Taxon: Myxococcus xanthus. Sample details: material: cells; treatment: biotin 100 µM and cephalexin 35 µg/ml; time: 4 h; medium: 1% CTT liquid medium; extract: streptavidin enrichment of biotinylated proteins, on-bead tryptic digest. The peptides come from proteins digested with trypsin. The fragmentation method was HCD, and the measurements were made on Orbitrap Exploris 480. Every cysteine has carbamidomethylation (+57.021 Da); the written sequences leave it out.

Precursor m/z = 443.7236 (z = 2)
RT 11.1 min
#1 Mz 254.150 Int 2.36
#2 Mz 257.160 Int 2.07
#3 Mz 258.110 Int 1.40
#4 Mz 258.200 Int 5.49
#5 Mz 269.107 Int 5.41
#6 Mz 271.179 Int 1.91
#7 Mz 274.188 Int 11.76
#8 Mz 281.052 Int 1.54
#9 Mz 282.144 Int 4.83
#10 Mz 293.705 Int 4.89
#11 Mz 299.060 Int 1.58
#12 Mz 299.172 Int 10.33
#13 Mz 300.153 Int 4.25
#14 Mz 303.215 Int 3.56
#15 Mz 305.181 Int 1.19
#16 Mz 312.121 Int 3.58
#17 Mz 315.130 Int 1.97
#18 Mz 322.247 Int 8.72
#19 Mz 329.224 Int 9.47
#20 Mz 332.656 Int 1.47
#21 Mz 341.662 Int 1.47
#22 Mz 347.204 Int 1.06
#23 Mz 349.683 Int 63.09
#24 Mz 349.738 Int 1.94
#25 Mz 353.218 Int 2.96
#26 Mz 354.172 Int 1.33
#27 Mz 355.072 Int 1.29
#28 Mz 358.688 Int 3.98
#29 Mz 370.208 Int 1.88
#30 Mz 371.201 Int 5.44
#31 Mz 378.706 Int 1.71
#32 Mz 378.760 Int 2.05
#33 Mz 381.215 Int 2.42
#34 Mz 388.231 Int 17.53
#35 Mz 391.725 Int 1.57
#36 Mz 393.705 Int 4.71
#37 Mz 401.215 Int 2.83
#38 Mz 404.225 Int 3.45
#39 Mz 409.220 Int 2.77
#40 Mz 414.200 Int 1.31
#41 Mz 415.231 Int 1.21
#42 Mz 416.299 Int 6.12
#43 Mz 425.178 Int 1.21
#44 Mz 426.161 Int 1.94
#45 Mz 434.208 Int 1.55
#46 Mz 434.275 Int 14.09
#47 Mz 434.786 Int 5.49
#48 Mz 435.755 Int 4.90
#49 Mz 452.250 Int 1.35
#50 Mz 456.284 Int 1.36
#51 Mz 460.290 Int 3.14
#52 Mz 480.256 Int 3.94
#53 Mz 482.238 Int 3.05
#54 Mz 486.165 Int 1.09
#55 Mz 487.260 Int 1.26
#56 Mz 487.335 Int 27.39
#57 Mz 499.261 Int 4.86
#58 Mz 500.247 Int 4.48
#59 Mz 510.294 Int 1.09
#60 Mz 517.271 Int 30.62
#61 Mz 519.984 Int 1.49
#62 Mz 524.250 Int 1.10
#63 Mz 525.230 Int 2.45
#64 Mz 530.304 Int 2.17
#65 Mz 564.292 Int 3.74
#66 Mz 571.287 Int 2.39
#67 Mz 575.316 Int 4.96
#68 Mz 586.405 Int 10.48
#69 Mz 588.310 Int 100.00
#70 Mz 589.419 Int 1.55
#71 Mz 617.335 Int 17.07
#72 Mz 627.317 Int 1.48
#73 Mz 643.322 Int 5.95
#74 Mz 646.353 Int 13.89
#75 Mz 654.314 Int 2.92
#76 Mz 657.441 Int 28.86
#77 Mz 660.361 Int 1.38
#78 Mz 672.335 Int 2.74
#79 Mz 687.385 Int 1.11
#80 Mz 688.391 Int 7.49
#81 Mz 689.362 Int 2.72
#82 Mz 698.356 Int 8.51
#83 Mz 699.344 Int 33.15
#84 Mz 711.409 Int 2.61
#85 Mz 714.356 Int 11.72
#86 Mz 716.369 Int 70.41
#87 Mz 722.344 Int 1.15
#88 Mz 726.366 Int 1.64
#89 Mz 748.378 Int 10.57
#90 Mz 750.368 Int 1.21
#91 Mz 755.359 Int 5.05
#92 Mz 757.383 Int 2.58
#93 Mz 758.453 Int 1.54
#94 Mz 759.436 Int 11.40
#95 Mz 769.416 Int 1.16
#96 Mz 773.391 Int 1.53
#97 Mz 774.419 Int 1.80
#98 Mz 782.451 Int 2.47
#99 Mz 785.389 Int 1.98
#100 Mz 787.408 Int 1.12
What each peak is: y3 = 409.220, y4 = 480.256, y5 = 643.322, y6 = 714.356, y7 = 785.389
Ranked matches:
#1 TAAYAYAR (confidence 0.85)
PTMs: none | Backbone bonds with an ion: 5 of 7 | Taxon: Myxococcus xanthus | Observed mass: 885.433 Da | Order not shown by the fragments: Y6-R8
Looks chimeric with: GLQAENVR, charge 2, m/z 443.74; its peaks: y2 = 274.188, b3 = 299.172, b4 = 370.208, y3 = 388.231, y4 = 517.271, y5 = 588.310, y6 = 716.369